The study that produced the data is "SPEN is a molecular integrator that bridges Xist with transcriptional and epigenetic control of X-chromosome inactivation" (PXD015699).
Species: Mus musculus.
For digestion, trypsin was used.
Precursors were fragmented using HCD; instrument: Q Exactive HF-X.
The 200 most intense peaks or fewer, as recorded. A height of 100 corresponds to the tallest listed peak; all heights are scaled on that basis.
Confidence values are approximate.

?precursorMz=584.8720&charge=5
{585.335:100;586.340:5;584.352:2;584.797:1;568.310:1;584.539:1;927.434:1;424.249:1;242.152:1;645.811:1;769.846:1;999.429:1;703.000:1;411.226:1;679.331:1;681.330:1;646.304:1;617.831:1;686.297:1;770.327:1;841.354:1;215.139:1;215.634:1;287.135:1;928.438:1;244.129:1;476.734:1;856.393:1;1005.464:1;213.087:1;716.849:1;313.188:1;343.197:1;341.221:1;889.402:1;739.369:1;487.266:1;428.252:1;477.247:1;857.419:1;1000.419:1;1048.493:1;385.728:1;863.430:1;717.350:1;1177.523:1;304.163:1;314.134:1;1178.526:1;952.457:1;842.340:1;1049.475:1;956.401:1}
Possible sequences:
- GTPDTGAASEEKGDTAAALEDDNEGDKKK (confidence 60%)
Marked peaks: y11²⁺ (645.811) | y12²⁺ (681.330) | y13²⁺ (716.849) | y9 (1048.493) | y13²⁺+i (717.350) | y10 (1177.523) | y10+i (1178.526)